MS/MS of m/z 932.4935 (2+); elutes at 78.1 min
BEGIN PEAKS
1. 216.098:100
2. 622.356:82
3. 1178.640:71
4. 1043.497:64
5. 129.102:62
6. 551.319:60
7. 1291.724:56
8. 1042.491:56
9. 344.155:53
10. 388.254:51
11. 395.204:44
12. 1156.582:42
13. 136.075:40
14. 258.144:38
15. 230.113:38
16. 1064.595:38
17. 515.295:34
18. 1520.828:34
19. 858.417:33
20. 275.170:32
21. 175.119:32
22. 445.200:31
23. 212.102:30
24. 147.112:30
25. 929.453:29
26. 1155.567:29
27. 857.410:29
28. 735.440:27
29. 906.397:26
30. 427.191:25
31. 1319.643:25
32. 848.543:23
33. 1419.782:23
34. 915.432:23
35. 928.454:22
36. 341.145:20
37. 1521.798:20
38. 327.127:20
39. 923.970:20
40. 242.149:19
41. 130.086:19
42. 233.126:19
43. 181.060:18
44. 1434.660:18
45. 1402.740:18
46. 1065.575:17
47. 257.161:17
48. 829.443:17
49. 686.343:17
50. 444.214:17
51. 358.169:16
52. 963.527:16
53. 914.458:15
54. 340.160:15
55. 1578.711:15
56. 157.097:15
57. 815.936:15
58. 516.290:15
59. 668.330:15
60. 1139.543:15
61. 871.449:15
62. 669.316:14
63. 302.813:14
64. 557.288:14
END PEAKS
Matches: {"SQQTQLNTDLIAYLQK": "99%"}
Modifications: none
Elemental formula: C81H134N22O28
Theoretical neutral mass: 1862.9738 Da
Precursor mass error: -0.7 ppm
Share of listed intensity explained: 58%
Backbone bonds with an ion: 12 of 15
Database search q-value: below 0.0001
Organism: Mus musculus
Precursor neutral mass: 1862.972 Da
Annotated peaks: b2 at 216.10 | y5 at 622.36 | y10 at 1178.64 | y1-H2O at 129.10 | y4 at 551.32 | y11 at 1291.72 | b3 at 344.16 | y3 at 388.25 | immonium Y at 136.08 | y2-NH3 at 258.14 | int(QT) at 230.11 | y9 at 1064.60 | y13 at 1520.83 | y2 at 275.17 | b4 at 445.20 | int(QT-H2O) at 212.10 | y1 at 147.11 | y6 at 735.44 | b4-H2O at 427.19 | y12 at 1419.78 | b3-NH3 at 327.13 | p-NH3^2+ at 923.97 | int(QL) at 242.15 | y1-NH3 at 130.09 | y2-H2O at 257.16 | b6 at 686.34 | int(QQT) at 358.17 | int(QQT-H2O) at 340.16 | y14-H2O^2+ at 815.94 | b6-H2O at 668.33 | b6-NH3 at 669.32

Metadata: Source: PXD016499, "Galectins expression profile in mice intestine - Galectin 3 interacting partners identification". Sample: Mus musculus. Experimental condition: strain: C57BL/6; material: jejunum enterocytes. Proteins were digested with trypsin. Precursors were fragmented using HCD.